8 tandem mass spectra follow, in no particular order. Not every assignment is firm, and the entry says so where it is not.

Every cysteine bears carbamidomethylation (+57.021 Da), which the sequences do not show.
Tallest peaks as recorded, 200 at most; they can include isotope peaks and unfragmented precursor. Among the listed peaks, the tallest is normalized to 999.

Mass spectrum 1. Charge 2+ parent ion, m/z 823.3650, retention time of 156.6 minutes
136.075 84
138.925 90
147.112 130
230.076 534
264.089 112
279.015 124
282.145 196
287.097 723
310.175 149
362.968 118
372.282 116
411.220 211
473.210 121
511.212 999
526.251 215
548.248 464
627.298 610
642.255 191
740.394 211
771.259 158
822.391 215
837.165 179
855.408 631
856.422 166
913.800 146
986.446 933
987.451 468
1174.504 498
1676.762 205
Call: QIGGDGMMDITDTYK at M+1
Certainty: 0.90
Molecular formula: C68H109N17O26S2 | Precursor neutral mass: 1644.715 Da (M+1 peak)
Ion assignments: y1 +K (147.112), y2 +Y (310.175), y3 +T (411.220), y4 +D (526.251), y5 +T (627.298), y6 +I (740.394), y7 +D (855.408), y8 +M (986.446), y10 +GM (1174.504), b3-NH3 (282.145), b6-NH3 (511.212), b7-NH3 (642.255), internal GGD (230.076), internal GGDG (287.097), immonium Y (136.075), y8 isotope (987.451)

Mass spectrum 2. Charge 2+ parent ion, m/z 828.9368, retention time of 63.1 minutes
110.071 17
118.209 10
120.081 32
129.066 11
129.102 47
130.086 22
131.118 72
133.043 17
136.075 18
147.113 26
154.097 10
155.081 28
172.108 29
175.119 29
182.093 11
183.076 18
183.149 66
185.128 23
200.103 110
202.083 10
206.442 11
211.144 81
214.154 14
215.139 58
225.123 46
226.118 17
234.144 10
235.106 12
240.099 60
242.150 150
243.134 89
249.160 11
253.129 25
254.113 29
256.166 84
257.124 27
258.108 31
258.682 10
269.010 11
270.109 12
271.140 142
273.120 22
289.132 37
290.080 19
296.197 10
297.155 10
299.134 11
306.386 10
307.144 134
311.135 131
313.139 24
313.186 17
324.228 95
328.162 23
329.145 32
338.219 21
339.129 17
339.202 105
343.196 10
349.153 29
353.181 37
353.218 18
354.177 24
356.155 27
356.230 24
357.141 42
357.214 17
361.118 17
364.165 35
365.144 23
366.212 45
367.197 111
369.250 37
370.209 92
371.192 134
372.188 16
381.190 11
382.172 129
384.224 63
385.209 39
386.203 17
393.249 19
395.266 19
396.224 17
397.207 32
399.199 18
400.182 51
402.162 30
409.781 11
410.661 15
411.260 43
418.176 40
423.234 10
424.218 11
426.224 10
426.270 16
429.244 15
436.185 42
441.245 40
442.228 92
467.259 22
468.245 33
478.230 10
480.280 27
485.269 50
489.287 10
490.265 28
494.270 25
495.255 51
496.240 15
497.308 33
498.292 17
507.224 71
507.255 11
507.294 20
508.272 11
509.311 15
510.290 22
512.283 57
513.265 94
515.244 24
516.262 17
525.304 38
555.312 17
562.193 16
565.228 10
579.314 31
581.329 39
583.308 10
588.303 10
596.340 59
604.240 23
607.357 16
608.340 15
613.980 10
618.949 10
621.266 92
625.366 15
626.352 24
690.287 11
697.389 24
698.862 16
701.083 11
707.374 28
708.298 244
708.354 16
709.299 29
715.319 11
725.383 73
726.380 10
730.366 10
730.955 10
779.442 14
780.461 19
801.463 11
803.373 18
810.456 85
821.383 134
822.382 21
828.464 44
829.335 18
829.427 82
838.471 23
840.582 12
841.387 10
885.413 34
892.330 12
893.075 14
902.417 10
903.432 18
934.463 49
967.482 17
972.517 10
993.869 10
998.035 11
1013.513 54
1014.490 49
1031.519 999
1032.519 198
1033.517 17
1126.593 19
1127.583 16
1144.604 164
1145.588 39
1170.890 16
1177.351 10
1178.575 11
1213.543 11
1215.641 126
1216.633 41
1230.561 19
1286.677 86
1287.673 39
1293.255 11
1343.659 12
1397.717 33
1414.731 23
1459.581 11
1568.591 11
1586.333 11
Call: LQQ[+0.9840]AALPLLSNAECK
Certainty: 0.55
Lower-ranked matches: LQ[+0.9840]QAALPLLSNAECK, 0.40
Same sequence; the site is what is uncertain.
Precursor neutral mass: 1655.859 Da
Ion assignments (first sequence): y1 +K (147.113), y2 +C (307.144), y3 +E (436.185), y4 +A (507.224), y5 +N (621.266), y6 +S (708.298), y7 +L (821.383), y8 +L (934.463), y9 +P (1031.519), y9++ (516.262), y10 +L (1144.604), y11 +A (1215.641), y12 +A (1286.677), b2 +LQ (242.150), b3 +Q[+0.9840] (371.192), b4 +A (442.228), b5 +A (513.265), b6 +L (626.352), y1-H2O (129.102), y1-NH3 (130.086), y2-H2O (289.132), y3-H2O (418.176), y5-NH3 (604.240), y6-H2O (690.287), y7-H2O (803.373), y9-H2O (1013.513), y9-NH3 (1014.490), y9-H2O++ (507.255), y10-H2O (1126.593), y10-NH3 (1127.583), y13-H2O (1397.717), b2-NH3 (225.123), b3-H2O (353.181), b4-H2O (424.218), b5-H2O (495.255), b5-NH3 (496.240), b6-H2O (608.340), a2 (214.154), a3 (343.196), a5 (485.269), internal LP-CO (183.149), internal AL (185.128), internal SN (202.083), internal LP (211.144), internal AAL (256.166), internal QQ[+0.9840] (258.108), internal SNA (273.120), internal EC (290.080), internal LPL (324.228), internal QQ[+0.9840]A (329.145), internal AALP (353.218), internal AEC (361.118), internal Q[+0.9840]AAL (385.209), internal LSNA (386.203), internal ALPL (395.266), internal QQ[+0.9840]AA (400.182), internal SNAE (402.162), internal PLLS (411.260), internal PLLSN (525.304), internal PLLSNA (596.340), immonium C(cam) (133.043), y6 isotope (709.299), y7 isotope (822.382), y9 isotope (1032.519), y9 2nd isotope (1033.517), y12 isotope (1287.673)

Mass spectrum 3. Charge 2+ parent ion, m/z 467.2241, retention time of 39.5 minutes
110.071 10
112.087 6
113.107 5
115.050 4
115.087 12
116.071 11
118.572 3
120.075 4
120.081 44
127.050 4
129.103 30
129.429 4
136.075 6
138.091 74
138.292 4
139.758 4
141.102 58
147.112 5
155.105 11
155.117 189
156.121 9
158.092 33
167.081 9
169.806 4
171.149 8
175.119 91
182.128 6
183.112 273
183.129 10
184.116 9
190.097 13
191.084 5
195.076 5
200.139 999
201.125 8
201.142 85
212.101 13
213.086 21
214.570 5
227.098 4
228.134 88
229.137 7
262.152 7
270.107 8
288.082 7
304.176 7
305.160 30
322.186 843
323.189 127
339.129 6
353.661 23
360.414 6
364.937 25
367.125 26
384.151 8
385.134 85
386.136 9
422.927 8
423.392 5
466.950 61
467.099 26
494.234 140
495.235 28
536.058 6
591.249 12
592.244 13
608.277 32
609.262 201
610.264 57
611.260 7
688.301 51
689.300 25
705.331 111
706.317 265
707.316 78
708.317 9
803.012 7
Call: NLPN[+0.9840]GDFR
Certainty: 0.99
Molecular formula: C40H60N12O14 | Precursor neutral mass: 932.434 Da
Ion assignments: y1 +R (175.119), y2 +F (322.186), y4 +GD (494.234), y5 +N[+0.9840] (609.262), y6 +P (706.317), y6++ (353.661), b2 +NL (228.134), y1-NH3 (158.092), y2-H2O (304.176), y2-NH3 (305.160), y5-H2O (591.249), y6-H2O (688.301), a2 (200.139), internal PN[+0.9840] (213.086), internal PN[+0.9840]G (270.107), internal N[+0.9840]GD (288.082), internal PN[+0.9840]GD (385.134), immonium R-NH3 (112.087), immonium F (120.081), a2 isotope (201.142), b2 isotope (229.137), y2 isotope (323.189), internal PN[+0.9840]GD isotope (386.136), y4 isotope (495.235), y5 isotope (610.264), y6-H2O isotope (689.300), y6 isotope (707.316), y6 2nd isotope (708.317)

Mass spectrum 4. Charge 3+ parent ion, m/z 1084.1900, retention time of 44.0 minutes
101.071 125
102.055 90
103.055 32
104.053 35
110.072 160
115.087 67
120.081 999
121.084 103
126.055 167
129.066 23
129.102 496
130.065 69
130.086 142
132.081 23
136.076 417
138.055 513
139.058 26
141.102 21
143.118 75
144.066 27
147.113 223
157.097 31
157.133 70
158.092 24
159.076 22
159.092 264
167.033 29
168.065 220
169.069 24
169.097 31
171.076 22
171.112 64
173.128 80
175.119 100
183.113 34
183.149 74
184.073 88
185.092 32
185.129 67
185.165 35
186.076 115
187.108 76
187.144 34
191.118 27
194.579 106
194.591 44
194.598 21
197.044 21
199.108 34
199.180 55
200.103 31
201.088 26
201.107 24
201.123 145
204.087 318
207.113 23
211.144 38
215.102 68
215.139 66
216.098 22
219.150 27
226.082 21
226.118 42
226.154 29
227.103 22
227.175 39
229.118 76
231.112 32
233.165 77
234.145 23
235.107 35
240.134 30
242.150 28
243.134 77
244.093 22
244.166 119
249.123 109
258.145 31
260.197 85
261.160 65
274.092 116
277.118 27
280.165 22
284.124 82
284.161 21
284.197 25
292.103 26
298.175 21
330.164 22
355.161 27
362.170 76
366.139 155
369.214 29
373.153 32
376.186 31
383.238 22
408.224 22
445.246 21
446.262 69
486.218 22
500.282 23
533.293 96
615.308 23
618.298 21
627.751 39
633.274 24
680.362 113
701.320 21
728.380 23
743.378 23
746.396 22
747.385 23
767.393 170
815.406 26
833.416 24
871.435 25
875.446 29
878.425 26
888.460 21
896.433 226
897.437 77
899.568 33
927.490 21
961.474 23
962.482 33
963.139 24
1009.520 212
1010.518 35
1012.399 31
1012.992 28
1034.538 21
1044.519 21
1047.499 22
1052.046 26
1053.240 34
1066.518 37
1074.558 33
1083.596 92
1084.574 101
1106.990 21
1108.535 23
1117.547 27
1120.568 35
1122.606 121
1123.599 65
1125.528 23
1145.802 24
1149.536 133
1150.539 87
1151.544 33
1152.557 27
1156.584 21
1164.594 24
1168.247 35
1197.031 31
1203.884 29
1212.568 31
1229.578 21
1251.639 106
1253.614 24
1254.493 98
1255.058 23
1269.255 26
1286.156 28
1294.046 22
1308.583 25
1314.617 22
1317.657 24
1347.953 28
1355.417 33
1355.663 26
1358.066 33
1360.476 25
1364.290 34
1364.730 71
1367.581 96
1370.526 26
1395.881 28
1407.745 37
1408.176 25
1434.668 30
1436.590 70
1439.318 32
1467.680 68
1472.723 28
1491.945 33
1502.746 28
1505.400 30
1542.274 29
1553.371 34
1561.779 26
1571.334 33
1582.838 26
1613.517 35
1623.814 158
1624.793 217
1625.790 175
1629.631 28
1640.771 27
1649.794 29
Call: SDTSLEM[+15.9949]TMGNALFLDGSLELLESFSADIK
Certainty: 0.60
Lower-ranked matches: SDTSLEMTM[+15.9949]GNALFLDGSLELLESFSADIK, 0.40
Same sequence; the site is what is uncertain.
Precursor neutral mass: 3249.548 Da
Ion assignments (first sequence): y1 +K (147.113), y2 +I (260.197), y4 +AD (446.262), y5 +S (533.293), y6 +F (680.362), y7 +S (767.393), y8 +E (896.433), y9 +L (1009.520), y10 +L (1122.606), y11 +E (1251.639), y12 +L (1364.730), y15 +DGS (1623.814), y19++ (1034.538), b6 (633.274), b9 +M[+15.9949]TM (1012.399), b12 +GNA (1254.493), b13 +L (1367.581), y1-H2O (129.102), y1-NH3 (130.086), y5-H2O++ (258.145), y8-H2O (878.425), b5-H2O (486.218), internal SLE (330.164), internal FLD (376.186), immonium E (102.055), immonium M (104.053), immonium F (120.081), immonium F isotope (121.084), y8 isotope (897.437), y9 isotope (1010.518)

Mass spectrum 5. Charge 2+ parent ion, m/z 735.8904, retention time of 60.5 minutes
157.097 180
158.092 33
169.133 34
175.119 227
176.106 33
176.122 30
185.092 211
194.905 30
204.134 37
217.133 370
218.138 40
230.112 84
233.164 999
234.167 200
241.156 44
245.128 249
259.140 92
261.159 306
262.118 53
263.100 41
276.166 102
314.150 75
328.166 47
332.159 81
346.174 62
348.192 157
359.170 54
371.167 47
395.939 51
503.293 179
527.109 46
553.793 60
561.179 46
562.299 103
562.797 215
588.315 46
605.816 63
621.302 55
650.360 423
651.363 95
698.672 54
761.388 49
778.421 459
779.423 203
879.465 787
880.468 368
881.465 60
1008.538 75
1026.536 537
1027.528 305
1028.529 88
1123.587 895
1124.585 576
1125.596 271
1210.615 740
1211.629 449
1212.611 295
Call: FISPFTQFNITR
Certainty: 0.99
Molecular formula: C70H103N17O18 | Precursor neutral mass: 1469.766 Da
Ion assignments: y1 +R (175.119), y2 +T (276.166), y4 +NI (503.293), y5 +F (650.360), y6 +Q (778.421), y7 +T (879.465), y8 +F (1026.536), y9 +P (1123.587), y9++ (562.299), y10 +S (1210.615), y10++ (605.816), b2 +FI (261.159), b3 +S (348.192), y1-NH3 (158.092), y2-NH3 (259.140), y6-NH3 (761.388), a2 (233.164), internal SP-CO (157.097), internal SP (185.092), internal PF-CO (217.133), internal TQ (230.112), internal PF (245.128), internal FN (262.118), internal SPF-H2O (314.150), internal PFT-H2O (328.166), internal SPF (332.159), internal PFT (346.174), internal PFTQF (621.302), y1 isotope (176.122), internal PF-CO isotope (218.138), a2 isotope (234.167), y5 isotope (651.363), y6 isotope (779.423), y7 isotope (880.468), y7 2nd isotope (881.465), y9 isotope (1124.585), y9 2nd isotope (1125.596), y10 isotope (1211.629)

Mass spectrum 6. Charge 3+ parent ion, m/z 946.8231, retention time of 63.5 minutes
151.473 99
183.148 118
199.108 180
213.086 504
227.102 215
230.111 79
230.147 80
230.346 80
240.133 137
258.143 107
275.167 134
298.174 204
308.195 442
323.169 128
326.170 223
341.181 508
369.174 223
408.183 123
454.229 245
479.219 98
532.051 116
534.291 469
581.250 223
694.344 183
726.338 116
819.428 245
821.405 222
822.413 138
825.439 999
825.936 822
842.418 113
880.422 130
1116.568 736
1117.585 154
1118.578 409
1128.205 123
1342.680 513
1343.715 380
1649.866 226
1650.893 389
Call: [-17.0265]-QGSLPDIQGPAAAPPLPEPSLTDTQVQK
Certainty: 0.90
Molecular formula: C125H200N32O43 | Precursor neutral mass: 2837.447 Da
Ion assignments: y2 +QK (275.167), y7 (819.428), y10 +PSL (1116.568), y12 +PE (1342.680), y15 +PPL (1649.866), y15++ (825.439), b4 (369.174), b6 +PD (581.250), b7 +I (694.344), y2-NH3 (258.143), a4 (341.181), internal PAA (240.133), internal SLP (298.174), internal PPL (308.195), internal LPD (326.170), internal PDIQ (454.229), internal PPLPE (534.291), y15++ isotope (825.936)

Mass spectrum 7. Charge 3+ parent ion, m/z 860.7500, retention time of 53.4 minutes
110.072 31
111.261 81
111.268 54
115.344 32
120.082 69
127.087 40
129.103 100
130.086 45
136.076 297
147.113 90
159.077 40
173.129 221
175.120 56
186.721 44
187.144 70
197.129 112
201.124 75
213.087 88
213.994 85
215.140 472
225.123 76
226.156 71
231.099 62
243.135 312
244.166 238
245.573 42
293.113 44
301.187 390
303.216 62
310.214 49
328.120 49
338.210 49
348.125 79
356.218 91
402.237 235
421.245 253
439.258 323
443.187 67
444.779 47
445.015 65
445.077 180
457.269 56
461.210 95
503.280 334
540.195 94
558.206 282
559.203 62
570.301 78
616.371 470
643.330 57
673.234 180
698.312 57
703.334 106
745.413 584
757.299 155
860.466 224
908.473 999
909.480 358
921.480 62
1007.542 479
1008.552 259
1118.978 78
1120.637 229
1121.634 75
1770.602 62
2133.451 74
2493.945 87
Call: ELLTMDPDTEDAQ[+0.9840]LVYEITTGPK
Certainty: 0.55
Lower-ranked matches: ELLTMDPDTEDAQLVYEITTGPK at M+1, 0.40
A deamidated peptide is hard to tell from a heavier isotope of the unmodified one.
Precursor neutral mass: 2579.228 Da
Ion assignments (first sequence): y1 +K (147.113), y2 +P (244.166), y3 +G (301.187), y4 +T (402.237), y5 +T (503.280), y6 +I (616.371), y7 +E (745.413), y8 +Y (908.473), y9 +V (1007.542), y10 +L (1120.637), b2 +EL (243.135), b3 +L (356.218), b4 +T (457.269), b6 +MD (703.334), y1-H2O (129.103), y1-NH3 (130.086), y2-H2O (226.156), b2-H2O (225.123), b3-H2O (338.210), b4-H2O (439.258), b5-H2O (570.301), a2 (215.140), internal TG (159.077), internal DP (213.087), internal TE (231.099), internal YE (293.113), internal TMD (348.125), internal LTMD (461.210), internal PDTED (558.206), immonium Y (136.076), y8 isotope (909.480), y9 isotope (1008.552), y10 isotope (1121.634)

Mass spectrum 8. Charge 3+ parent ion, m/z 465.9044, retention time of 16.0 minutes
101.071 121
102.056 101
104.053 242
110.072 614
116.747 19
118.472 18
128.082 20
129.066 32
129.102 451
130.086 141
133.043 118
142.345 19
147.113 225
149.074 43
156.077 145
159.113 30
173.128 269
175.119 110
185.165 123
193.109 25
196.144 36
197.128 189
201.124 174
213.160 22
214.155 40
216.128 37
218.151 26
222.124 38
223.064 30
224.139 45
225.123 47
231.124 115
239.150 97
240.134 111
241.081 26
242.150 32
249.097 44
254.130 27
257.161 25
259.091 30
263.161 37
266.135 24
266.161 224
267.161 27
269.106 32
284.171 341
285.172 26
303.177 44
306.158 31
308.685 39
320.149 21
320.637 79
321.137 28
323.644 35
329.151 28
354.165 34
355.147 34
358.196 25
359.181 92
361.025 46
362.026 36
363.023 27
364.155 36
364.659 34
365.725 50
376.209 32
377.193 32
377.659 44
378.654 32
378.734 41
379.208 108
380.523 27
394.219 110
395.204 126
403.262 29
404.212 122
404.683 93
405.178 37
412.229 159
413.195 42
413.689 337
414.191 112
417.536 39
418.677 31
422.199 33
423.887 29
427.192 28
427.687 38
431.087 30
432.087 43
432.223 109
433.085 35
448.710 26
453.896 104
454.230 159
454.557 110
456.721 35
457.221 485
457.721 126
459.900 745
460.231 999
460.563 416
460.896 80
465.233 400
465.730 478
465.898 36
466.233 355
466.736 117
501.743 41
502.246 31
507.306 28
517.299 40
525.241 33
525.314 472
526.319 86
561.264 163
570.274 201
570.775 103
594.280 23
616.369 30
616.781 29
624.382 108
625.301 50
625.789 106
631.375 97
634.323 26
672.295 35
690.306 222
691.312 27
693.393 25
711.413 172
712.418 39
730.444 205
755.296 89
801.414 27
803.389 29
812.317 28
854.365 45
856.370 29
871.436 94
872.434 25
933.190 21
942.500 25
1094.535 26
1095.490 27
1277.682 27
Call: QKHMCSVLQHK
Certainty: 0.99
Molecular formula: C58H98N20O16S2 | Precursor neutral mass: 1394.691 Da
Ion assignments: y1 +K (147.113), y2 +H (284.171), y3 +Q (412.229), y4 +L (525.314), y4++ (263.161), y5 +V (624.382), y6 +S (711.413), y7 +C (871.436), y8++ +M (501.743), y9++ +H (570.274), y10++ +K (634.323), b2 +QK (257.161), b3 +H (394.219), b10++ (625.301), y1-H2O (129.102), y1-NH3 (130.086), y2-H2O (266.161), y3-NH3 (395.204), y4-H2O (507.306), y9-H2O++ (561.264), b2-H2O (239.150), b2-NH3 (240.134), b3-H2O (376.209), b3-NH3 (377.193), b4-H2O++ (254.130), b6-NH3 (755.296), b6-H2O++ (377.659), b7-NH3 (854.365), b7-H2O++ (427.192), b7-NH3++ (427.687), b9-H2O (1094.535), b10-NH3++ (616.781), a1 (101.071), precursor-H2O+++ (459.900), precursor-NH3+++ (460.231), internal VL-CO (185.165), internal VL (213.160), internal LQ-CO (214.155), internal LQ (242.150), internal HM (269.106), internal LQH (379.208), immonium M (104.053), immonium H (110.072), immonium C(cam) (133.043), y2-H2O isotope (267.161), y2 isotope (285.172), precursor-NH3+++ isotope (460.563), precursor-NH3+++ 2nd isotope (460.896), y8++ isotope (502.246), y4 isotope (526.319), y9++ isotope (570.775), y6 isotope (712.418), y7 isotope (872.434)

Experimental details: The sample is from Homo sapiens. Enzymatic digestion was performed using trypsin. Precursors were fragmented using HCD.